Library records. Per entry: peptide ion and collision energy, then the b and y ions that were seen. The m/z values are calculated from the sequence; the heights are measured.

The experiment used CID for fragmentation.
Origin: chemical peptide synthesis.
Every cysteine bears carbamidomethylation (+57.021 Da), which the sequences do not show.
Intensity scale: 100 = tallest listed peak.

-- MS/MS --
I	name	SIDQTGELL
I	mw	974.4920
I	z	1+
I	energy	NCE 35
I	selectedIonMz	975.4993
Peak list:
(444.21 2) "b(4)"; (532.30 12) "y(5)"; (545.26 9) "b(5)"; (602.28 3) "b(6)"; (660.36 8) "y(6)"; (731.32 33) "b(7)"; (775.38 24) "y(7)"; (844.40 100) "b(8)"

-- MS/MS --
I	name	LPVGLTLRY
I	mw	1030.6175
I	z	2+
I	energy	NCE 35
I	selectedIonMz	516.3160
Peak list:
(182.08 2) "y(1)"; (211.14 11) "b(2)"; (310.21 7) "b(3)"; (338.18 3) "y(2)"; (367.23 7) "b(4)"; (411.25 6) "y(7)(2+)"; (425.78 22) "b(8)(2+)"; (451.27 12) "y(3)"
(459.77 100) "y(8)(2+)"; (480.32 7) "b(5)"; (552.31 22) "y(4)"; (581.37 2) "b(6)"; (665.40 9) "y(5)"; (722.42 56) "y(6)"; (821.49 29) "y(7)"; (850.55 3) "b(8)"
(918.54 7) "y(8)"

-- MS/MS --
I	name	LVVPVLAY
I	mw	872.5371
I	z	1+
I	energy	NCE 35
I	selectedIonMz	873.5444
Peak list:
(366.20 2) "y(3)"; (409.28 3) "b(4)"; (508.35 7) "b(5)"; (562.32 100) "y(5)"; (621.43 31) "b(6)"; (661.39 16) "y(6)"; (692.47 66) "b(7)"; (760.46 1) "y(7)"